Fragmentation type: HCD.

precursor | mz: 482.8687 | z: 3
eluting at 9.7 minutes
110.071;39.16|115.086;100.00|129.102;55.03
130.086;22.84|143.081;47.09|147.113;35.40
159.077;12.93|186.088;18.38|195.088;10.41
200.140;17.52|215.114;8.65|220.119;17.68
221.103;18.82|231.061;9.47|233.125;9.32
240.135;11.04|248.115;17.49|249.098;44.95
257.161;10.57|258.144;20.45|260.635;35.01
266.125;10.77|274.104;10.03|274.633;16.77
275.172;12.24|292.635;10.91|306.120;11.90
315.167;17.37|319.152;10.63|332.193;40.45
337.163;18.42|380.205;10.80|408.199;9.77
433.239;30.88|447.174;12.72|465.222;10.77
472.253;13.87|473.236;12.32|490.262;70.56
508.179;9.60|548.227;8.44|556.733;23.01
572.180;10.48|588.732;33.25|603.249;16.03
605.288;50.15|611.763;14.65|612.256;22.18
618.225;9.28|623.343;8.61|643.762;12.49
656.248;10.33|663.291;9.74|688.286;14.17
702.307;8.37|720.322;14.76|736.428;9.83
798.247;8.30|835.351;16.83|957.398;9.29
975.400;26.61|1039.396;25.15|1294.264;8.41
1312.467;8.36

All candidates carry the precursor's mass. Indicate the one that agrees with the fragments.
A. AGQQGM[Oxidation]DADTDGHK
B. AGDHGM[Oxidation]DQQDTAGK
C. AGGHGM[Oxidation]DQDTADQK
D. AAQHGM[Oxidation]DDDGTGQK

Which one? D, AAQHGM[Oxidation]DDDGTGQK.

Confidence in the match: 0.99
Identified fragments: 115.09 is a(2) | 490.26 is y(5) | 129.10 is y(1)-H2O | 605.29 is y(6) | 143.08 is b(2) | 332.19 is y(3) | 110.07 is Imm-H | 147.11 is y(1) | 588.73 is y(11)²⁺ | 433.24 is y(4) | 975.40 is y(10)-CH4SO | 1039.40 is y(10) | 556.73 is y(11)-CH4SO²⁺ | 130.09 is y(1)-NH3 | 612.26 is b(6) | 258.14 is y(2)-NH3 | 337.16 is internal AQH | 186.09 is internal GQ | 315.17 is y(3)-NH3 | 835.35 is y(8) | 720.32 is y(7) | 688.29 is y(13)²⁺ | 472.25 is y(5)-H2O | 159.08 is internal GT | 643.76 is y(12)-H2O²⁺ | 473.24 is y(5)-NH3 | 275.17 is y(2) | 380.21 is a(4) | 266.13 is internal QH | 465.22 is b(5) | 257.16 is y(2)-H2O | 195.09 is internal HG | 274.10 is internal DGT | 408.20 is b(4) | 231.06 is internal DD | 702.31 is y(7)-H2O